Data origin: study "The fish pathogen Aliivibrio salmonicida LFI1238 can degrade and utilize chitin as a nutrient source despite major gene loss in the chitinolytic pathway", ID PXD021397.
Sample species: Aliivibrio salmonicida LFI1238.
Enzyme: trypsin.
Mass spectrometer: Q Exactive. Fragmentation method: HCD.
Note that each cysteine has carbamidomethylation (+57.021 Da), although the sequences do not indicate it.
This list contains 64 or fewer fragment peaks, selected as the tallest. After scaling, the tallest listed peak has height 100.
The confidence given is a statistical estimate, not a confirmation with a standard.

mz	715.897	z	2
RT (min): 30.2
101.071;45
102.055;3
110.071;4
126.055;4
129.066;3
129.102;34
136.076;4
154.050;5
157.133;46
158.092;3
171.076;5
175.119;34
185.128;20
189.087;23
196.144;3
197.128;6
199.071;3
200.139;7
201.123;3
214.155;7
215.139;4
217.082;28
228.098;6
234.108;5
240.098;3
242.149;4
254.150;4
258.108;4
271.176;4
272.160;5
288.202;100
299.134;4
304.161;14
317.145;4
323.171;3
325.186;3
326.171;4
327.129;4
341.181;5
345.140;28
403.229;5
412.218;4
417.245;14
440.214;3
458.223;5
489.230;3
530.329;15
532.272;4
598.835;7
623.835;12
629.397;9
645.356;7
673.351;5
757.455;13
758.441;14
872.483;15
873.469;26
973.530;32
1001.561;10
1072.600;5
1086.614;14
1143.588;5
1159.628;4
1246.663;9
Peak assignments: 102.06 = immonium E | 157.13 = a(2) | 158.09 = y(1)-17 | 175.12 = y(1) | 185.13 = b(2) | 200.14 = internal-AK | 201.12 = internal-IS | 254.15 = b(3)-18 | 271.18 = y(2)-17 | 272.16 = b(3) | 288.20 = y(2) | 341.18 = b(4)-18 | 403.23 = y(3) | 412.22 = b(5)-18 | 532.27 = y(4) | 623.84 = y(11)^2 | 645.36 = y(5) | 673.35 = b(7) | 758.44 = y(6) | 873.47 = y(7) | 1001.56 = y(8) | 1072.60 = y(9) | 1143.59 = b(11) | 1159.63 = y(10) | 1246.66 = y(11)
Sequence: AISSAKDIIEDIR - confident, 99%
Intensity explained: 47% | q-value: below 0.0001 | Protein: 3,4-dihydroxy-2-butanone 4-phosphate synthase (ribBA, B6EI98) | Species: Aliivibrio salmonicida | Residues whose order the peaks leave open: A1-I2
Further peaks fit a co-eluting peptide: SEQLTDQVLIER [z=2] - 217.08 = b(2) | 304.16 = y(2) | 345.14 = b(3) | 417.25 = y(3) | 458.22 = b(4) | 530.33 = y(4) | 629.40 = y(5) | 757.46 = y(6) | 872.48 = y(7) | 973.53 = y(8) | 1086.61 = y(9)